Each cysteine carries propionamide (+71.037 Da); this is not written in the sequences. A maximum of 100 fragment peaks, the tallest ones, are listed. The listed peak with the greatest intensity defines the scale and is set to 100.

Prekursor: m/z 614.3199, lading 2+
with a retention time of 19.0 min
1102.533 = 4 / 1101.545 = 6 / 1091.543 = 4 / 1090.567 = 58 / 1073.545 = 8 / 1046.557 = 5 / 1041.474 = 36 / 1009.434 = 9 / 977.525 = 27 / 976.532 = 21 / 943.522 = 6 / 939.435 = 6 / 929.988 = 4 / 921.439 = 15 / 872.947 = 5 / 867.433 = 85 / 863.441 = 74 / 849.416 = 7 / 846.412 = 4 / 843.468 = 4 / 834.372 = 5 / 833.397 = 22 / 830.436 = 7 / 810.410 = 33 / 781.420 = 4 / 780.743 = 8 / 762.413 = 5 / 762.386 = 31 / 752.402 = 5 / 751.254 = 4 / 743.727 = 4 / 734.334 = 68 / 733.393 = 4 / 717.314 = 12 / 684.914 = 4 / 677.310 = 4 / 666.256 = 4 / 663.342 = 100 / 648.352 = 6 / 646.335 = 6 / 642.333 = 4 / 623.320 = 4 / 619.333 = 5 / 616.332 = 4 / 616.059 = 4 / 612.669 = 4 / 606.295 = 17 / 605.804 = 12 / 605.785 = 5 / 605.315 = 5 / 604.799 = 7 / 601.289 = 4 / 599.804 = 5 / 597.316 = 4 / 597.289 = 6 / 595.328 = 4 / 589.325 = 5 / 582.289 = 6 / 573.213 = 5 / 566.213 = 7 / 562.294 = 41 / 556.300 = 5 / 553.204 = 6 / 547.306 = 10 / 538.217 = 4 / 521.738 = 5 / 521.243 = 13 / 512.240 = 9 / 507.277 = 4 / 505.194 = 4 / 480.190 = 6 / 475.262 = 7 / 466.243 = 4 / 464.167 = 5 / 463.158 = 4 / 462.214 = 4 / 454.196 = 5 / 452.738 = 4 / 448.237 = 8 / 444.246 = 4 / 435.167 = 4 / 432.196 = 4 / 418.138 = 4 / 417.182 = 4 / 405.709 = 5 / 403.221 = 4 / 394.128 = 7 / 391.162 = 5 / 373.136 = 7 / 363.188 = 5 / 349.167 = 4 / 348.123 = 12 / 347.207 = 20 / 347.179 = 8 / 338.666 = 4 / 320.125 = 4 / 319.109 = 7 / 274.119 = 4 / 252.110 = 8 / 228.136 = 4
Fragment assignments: 252.110 b2 | 347.179 b3-H2O | 349.167 y2 | 448.237 y3 | 466.243 b4 | 547.306 y4 | 605.315 prec-H2O(2+) | 605.804 prec-NH3(2+) | 648.352 y5 | 762.386 y6 | 846.412 y7-NH3 | 863.441 y7 | 976.532 y8 | 1073.545 y9-NH3 | 1090.567 y9
First choice: HNITNTVVCR
Confidence: 99%
Modified residues: only the fixed ones
Chemical formula: C50H86N18O16S
Calculated monoisotopic mass: 1226.6190 Da
Share of listed intensity explained: 23%
Protein: Oxysterol-binding protein-related protein 11 (OSBPL11, Q9BXB4)
Measured neutral mass: 1226.625 Da

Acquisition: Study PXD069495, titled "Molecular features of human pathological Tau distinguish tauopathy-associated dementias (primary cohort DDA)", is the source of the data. Sample: Homo sapiens. Conditions of this sample: material: cerebral cortex; clinical group: Alzheimer disease; extract: sarkosyl-insoluble fraction. Enzymatic digestion was performed using trypsin. MS used: timsTOF Pro.